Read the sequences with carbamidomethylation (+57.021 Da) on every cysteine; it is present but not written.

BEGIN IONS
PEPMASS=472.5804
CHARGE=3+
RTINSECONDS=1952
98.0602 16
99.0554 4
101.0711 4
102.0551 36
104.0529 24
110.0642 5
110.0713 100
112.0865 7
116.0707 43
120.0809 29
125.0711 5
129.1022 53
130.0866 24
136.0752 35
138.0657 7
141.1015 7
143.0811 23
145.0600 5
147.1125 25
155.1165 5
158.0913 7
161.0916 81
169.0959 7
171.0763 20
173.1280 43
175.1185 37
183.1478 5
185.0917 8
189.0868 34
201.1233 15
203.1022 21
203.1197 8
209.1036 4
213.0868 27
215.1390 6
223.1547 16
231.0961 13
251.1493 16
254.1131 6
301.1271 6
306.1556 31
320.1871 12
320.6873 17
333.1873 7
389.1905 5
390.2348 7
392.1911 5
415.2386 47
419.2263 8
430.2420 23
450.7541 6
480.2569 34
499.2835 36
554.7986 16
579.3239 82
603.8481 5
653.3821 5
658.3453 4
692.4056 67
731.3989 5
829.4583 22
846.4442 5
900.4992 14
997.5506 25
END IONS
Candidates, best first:
#1 TSTEPAHIVASFR, 0.99
Mods: none; Elemental formula: C62H98N18O20; Matched intensity: 64%; Bond coverage: 8 of 12; Protein: Striatin-4 (STRN4, Q9NRL3); Protein's organism: Homo sapiens
Peak identities: E immonium = 102.0551; H immonium = 110.0713; R-NH3 immonium = 112.0865; F immonium = 120.0809; int(PA-CO) = 141.1015; y1-NH3 = 158.0913; a2 = 161.0916; int(PA) = 169.0959; b2-H2O = 171.0763; y1 = 175.1185; b2 = 189.0868; int(TE-CO) = 203.1022; int(AH) = 209.1036; int(TE-H2O) = 213.0868; int(HI-CO) = 223.1547; int(TE) = 231.0961; int(HI) = 251.1493; int(PAH) = 306.1556; y3-NH3 = 392.1911; y7 2+ = 415.2386; y8 2+ = 450.7541; y4 = 480.2569; y9 2+ = 499.2835; y10-H2O 2+ = 554.7986; y5 = 579.3239; y6 = 692.4056; y7 = 829.4583; y8 = 900.4992; y9 = 997.5506

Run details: The sample was obtained from Homo sapiens. Experimental condition: clinical group: rheumatoid arthritis; material: CD14+ monocytes; treatment: tocilizumab; time: 4 months; method: LC-MS/MS Q Exactive. Precursor fragmentation: HCD.